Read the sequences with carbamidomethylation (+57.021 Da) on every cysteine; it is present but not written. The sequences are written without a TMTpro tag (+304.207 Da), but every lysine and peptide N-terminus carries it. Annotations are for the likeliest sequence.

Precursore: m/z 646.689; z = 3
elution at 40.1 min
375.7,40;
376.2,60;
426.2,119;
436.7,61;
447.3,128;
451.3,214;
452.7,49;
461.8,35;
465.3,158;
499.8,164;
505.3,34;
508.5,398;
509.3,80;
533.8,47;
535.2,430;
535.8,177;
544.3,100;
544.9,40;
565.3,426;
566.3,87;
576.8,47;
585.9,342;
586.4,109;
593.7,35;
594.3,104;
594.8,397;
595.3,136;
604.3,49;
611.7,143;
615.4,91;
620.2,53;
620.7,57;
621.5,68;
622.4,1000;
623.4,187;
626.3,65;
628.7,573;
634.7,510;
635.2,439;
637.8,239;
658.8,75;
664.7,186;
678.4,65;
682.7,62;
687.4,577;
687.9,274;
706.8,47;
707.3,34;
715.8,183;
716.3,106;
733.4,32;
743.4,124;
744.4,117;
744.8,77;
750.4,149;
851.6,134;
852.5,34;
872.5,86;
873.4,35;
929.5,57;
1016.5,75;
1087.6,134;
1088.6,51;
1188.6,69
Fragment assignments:
  375.7 y5^2
  376.2 b1
  426.2 y6^2
  447.3 b2
  451.3 y1
  461.8 y7^2
  465.3 b7^2
  499.8 b8-H2O^2
  505.3 y8^2
  508.5 y2
  533.8 y9^2
  535.2 b9-H2O^2
  544.3 b3 or b9^2
  565.3 y3
  566.3 y3 iso1
  585.9 b10-H2O^2
  594.8 b10^2
  604.3 y4-H2O
  615.4 b4
  622.4 y4
  623.4 y4 iso1
  658.8 b11^2
  678.4 b12-H2O^2
  687.4 b12^2
  706.8 b13-H2O^2
  715.8 b13^2
  733.4 y5-NH3
  743.4 b5
  750.4 y5
  851.6 y6
  852.5 y6 iso1
  872.5 b6
  873.4 b6 iso1
  929.5 b7
  1016.5 b8
  1087.6 b9
  1088.6 b9 iso1
  1188.6 b10
Top candidate: AAPAQEGSATQGGGK
Assignment confidence: very strong
Monoisotopic mass: 1937.0463 Da | Share of listed intensity explained: 63% | Cleavages seen: 13 of 14 | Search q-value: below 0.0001 | Organism: Streptomyces formicae

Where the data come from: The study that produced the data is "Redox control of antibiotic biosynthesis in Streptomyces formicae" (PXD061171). Source organism: Streptomyces formicae. The sample: material: whole-cell biomass; medium: SFM agar; time: 5 days growth. The proteins underwent trypsin digestion. Precursors were fragmented using CID; instrument: Orbitrap Eclipse. The fragment scans are low resolution (about ±0.5 m/z).